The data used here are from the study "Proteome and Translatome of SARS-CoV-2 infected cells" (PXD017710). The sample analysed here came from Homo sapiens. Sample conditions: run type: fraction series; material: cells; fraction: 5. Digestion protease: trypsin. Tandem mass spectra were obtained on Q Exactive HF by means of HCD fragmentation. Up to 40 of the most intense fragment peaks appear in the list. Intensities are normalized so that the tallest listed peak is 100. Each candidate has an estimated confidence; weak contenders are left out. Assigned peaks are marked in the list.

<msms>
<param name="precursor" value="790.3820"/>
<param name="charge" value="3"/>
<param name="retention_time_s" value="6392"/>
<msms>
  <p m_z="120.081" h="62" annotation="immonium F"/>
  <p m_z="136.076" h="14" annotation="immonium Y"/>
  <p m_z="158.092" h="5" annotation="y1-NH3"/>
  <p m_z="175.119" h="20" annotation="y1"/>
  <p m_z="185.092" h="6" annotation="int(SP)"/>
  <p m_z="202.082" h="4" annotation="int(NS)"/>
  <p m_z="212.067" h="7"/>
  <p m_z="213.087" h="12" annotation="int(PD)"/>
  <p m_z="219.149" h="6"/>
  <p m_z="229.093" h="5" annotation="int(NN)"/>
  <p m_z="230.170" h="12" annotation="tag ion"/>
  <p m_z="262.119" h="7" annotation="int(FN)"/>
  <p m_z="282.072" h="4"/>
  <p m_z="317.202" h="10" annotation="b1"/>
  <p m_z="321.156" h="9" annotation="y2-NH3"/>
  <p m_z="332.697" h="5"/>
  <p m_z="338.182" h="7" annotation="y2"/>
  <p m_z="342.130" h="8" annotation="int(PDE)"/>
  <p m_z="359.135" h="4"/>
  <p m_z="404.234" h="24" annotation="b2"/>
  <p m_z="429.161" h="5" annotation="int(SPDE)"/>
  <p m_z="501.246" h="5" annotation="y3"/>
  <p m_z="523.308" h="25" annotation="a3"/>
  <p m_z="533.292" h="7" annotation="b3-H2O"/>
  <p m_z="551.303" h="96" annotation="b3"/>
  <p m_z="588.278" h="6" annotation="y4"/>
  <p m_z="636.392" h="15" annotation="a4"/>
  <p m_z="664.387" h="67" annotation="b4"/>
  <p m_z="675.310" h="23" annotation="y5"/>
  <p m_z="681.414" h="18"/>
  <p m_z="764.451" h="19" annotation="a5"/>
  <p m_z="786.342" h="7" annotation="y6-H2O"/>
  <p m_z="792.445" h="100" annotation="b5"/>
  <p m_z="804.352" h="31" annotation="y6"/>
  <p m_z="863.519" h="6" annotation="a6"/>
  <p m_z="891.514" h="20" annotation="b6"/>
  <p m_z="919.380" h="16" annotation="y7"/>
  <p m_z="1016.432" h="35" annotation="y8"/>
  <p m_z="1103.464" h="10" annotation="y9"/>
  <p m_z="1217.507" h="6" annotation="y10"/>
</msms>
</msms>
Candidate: (tmt)-SSFLQVFNNSPDESSYYR
Confidence: high, 99%
Runners-up: none found
Calculated monoisotopic mass: 2368.1174 Da; Precursor error: +2.8 ppm; Share of listed intensity explained: 94%; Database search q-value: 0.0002; Source protein: Protein transport protein Sec23A (SEC23A, Q15436); Position in protein: 587-604; Neutral mass: 2368.124 Da; Order taken from the database: F7-N8